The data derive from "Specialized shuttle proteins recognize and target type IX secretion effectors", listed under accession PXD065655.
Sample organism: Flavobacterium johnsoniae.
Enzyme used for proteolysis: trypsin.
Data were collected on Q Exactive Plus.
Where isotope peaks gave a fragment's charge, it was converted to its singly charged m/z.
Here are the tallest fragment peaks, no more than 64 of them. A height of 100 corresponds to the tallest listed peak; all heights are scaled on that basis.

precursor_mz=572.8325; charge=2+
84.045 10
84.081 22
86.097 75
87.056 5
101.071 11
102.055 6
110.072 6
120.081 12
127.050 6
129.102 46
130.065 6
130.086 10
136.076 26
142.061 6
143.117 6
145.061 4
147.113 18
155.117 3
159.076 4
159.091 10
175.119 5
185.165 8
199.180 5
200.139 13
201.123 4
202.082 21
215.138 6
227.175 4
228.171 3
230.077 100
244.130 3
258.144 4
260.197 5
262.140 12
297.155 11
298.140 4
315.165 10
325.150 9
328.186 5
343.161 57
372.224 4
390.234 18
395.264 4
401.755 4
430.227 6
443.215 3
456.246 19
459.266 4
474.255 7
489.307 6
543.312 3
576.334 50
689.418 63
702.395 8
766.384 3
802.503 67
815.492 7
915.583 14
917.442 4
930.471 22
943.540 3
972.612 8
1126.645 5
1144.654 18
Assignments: 84.081 imm(K-NH3), 86.097 imm(L/I), 129.102 y1-H2O, 130.086 y1-NH3, 145.061 a1, 147.113 y1, 199.180 int(LL-CO), 201.123 int(IS), 202.082 a2, 227.175 int(LL), 228.171 int(VK), 230.077 b2, 244.130 y2-H2O, 262.140 y2, 315.165 a3, 325.150 b3-H2O, 343.161 b3, 372.224 y3-H2O, 390.234 y3, 401.755 y7++, 430.227 int(SVKD), 456.246 b4, 489.307 y4, 576.334 y5, 689.418 y6, 802.503 y7, 915.583 y8, 972.612 y9, 1144.654 precursor
Proposed peptide: D[Carbamidomethyl]GLLISVKDK - 45%; else [Carbamidomethyl]-DGLLISVKDK - 40%
Source protein: T9SS sorting signal type C domain-containing protein (SAMN05444388_1341, A0A1M5WDX0) | Position in protein: 387-396 | Taxon: Flavobacterium johnsoniae